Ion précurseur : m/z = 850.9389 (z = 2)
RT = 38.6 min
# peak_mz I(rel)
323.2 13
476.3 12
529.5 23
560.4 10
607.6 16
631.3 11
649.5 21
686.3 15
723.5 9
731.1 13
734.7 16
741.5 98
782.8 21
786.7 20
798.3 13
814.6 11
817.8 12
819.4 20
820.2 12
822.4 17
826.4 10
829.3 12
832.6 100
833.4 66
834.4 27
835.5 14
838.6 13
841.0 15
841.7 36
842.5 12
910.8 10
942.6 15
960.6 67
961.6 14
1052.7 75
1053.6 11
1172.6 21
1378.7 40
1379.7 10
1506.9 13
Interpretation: HGGAPTQPVDPDALVAR - 90%
Elemental formula: C73H117N23O24; Calculated monoisotopic mass: 1699.8642 Da; Bonds covered: 6 of 16; Source protein: Uncharacterized protein (Tb11.02.0980, Q386G2); Organism: Trypanosoma brucei; Residues the ladder does not order: G3-A4, P5-Q7, P8-D10, P11-D12, A13-R17
What each peak is: 323.2 is b4+; 529.5 is y5+; 631.3 is b7-H2O+; 649.5 is b7+; 723.5 is y7-H2O+; 741.5 is y7+; 782.8 is y16++; 841.7 is p-H2O++; 942.6 is b10-H2O+; 960.6 is b10+; 961.6 is b10+ M+1; 1052.7 is y10+; 1053.6 is y10+ M+1; 1172.6 is b12+; 1378.7 is y13+; 1379.7 is y13+ M+1; 1506.9 is y15+

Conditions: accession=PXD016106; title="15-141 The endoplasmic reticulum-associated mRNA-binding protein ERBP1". Sample: Trypanosoma brucei. Recorded for this sample: material: bloodstream-form cells, affinity-purified protein complexes; extract: tandem affinity purification eluate. Protease used: trypsin. Mass spectrometer LTQ Orbitrap, fragmentation CID. MS2 resolution: low (0.5 m/z tolerance).